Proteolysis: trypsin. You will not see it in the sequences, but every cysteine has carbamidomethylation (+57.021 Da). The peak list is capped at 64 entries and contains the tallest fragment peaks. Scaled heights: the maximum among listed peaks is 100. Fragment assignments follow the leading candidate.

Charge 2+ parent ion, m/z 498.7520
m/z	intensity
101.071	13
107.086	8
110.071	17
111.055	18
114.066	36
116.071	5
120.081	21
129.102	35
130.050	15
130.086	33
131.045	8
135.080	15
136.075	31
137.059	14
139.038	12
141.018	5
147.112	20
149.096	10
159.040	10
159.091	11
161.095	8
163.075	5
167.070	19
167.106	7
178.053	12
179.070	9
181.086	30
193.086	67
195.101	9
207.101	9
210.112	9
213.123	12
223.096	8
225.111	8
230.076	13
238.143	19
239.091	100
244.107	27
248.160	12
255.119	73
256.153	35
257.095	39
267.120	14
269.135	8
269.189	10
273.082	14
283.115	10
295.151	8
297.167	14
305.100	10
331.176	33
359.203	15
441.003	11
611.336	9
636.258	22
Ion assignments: 147.112 is y1, 248.160 is y2, 611.336 is y5, 159.040 is b1, 273.082 is b2, 636.258 is b5, 129.102 is y1-H2O, 130.086 is y1-NH3, 297.167 is y5-H2O^2, 131.045 is a1, 136.075 is immonium Y
Best hit: (+43.01)-DNLYSLTK (probable, 90%)
Calculated monoisotopic mass: 995.4924 Da | Mass error: -2.9 ppm